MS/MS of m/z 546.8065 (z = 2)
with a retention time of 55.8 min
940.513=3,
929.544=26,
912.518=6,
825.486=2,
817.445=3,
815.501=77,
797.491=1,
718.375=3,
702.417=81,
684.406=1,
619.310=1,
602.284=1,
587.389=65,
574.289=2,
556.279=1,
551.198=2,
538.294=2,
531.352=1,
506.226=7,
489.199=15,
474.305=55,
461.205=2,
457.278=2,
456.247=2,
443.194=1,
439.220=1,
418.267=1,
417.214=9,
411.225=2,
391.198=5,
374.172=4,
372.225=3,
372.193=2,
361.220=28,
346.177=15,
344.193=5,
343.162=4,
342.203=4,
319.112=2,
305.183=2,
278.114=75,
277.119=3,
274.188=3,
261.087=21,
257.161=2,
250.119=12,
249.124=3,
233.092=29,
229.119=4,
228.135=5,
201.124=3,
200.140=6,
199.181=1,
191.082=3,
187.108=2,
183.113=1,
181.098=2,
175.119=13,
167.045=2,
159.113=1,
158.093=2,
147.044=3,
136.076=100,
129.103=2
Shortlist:
* YNLDIISVR [0.99]
Mods: none | Formula: C49H81N13O15 | Calculated monoisotopic mass: 1091.5975 Da | Error: +0.9 ppm
Fragment assignments: 136.076: immonium Y, 158.093: y1-NH3, 159.113: SV-CO internal, 175.119: y1, 183.113: IS-H2O internal, 187.108: SV internal, 200.140: NL-CO internal, 201.124: IS internal, 228.135: NL internal, 229.119: LD internal, 250.119: a2, 257.161: y2-NH3, 261.087: b2-NH3, 274.188: y2, 278.114: b2, 342.203: LDI internal, 343.162: NLD internal, 344.193: y3-NH3, 361.220: y3, 374.172: b3-NH3, 391.198: b3, 456.247: NLDI internal, 457.278: y4-NH3, 474.305: y4, 489.199: b4-NH3, 506.226: b4, 538.294: parent-NH3 2+, 587.389: y5, 602.284: b5-NH3, 619.310: b5, 684.406: y6-H2O, 702.417: y6, 797.491: y7-H2O, 815.501: y7, 912.518: y8-NH3, 929.544: y8

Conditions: The study covers Sulfurospirillum multivorans and Sulfurospirillum cavolei NBRC 109482. The peptides come from proteins digested with trypsin. Peptides were fragmented with HCD and the spectra were recorded on Orbitrap Fusion.